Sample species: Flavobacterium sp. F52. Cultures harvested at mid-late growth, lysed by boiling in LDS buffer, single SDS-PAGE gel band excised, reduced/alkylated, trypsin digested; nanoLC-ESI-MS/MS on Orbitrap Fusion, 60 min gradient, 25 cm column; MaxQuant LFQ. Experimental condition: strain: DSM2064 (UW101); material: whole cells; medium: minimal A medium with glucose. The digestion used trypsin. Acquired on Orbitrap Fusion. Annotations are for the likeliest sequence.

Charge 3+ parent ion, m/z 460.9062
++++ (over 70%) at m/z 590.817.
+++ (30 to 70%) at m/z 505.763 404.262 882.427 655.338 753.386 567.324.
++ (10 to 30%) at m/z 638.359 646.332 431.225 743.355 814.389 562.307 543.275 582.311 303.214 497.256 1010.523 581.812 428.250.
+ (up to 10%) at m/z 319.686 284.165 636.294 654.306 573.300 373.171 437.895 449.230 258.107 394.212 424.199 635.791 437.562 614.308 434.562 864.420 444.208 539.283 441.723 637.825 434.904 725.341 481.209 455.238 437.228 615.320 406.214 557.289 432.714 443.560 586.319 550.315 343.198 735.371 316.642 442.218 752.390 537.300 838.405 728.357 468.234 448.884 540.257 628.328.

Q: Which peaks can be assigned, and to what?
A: 590.817 (y10(2+)); 505.763 (y8(2+)); 404.262 (y3); 882.427 (y7); 655.338 (y11(2+)); 753.386 (y6); 567.324 (y4); 638.359 (y5); 646.332 (y11-18(2+)); 743.355 (b7); 814.389 (b8); 562.307 (y9(2+)); 582.311 (y10-18(2+)+i); 303.214 (y2); 497.256 (y8-17(2+)); 1010.523 (y8); 581.812 (y10-18(2+)); 428.250 (internal EGLK); 319.686 (y5(2+)); 284.165 (y4(2+)); 373.171 (internal KED); 437.895 (y11(3+)+2i); 258.107 (b3); 394.212 (y10(3+)); 437.562 (y11(3+)+i); 864.420 (y7-18); 444.208 (internal KEDA); 441.723 (y7(2+)); 725.341 (b7-18); 437.228 (y11(3+)); 432.714 (y7-18(2+)); 735.371 (y6-18); 628.328 (b6)

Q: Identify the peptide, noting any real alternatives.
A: AEGLKEDAYTKR (secure)